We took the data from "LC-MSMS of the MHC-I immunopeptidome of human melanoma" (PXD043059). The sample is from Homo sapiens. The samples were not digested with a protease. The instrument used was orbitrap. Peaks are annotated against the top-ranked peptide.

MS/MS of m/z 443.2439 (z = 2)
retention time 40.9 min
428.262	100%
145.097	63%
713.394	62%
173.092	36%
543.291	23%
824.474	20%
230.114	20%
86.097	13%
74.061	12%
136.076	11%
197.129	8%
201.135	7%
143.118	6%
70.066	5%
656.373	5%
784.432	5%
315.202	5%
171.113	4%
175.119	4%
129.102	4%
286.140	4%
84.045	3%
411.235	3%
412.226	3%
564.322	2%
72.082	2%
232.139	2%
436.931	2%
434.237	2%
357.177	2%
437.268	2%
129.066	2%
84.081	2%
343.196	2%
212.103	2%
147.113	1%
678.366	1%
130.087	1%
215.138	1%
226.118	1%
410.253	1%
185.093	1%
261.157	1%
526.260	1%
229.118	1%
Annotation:
y1: 175.12
y2: 232.14
y4: 428.26
y5: 543.29
y6: 656.37
y7: 713.39
y8: 784.43
b2: 173.09
b3: 230.11
b4: 343.20
y4-H2O: 410.25
y4-NH3: 411.24
y5-NH3: 526.26
b3-H2O: 212.10
a1: 74.06
a2: 145.10
a4: 315.20
parent-H2O^2+: 434.24
int(AG): 129.07
int(GL-CO): 143.12
int(GL): 171.11
int(PV): 197.13
int(LD): 229.12
int(GLD): 286.14
int(AGLD): 357.18
imm P: 70.07
imm V: 72.08
imm L/I: 86.10
Putative peptide: TAGLDPVGR (0.99)
Modified residues: none
Calculated mass: 884.4716 Da
Error: +1.9 ppm
Matched intensity: 86%
Bond coverage: 7 of 8
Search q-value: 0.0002
From protein: Guanine nucleotide-binding protein G(I)/G(S)/G(T) subunit beta-2 (GNB2, P62879)
Protein's organism: Homo sapiens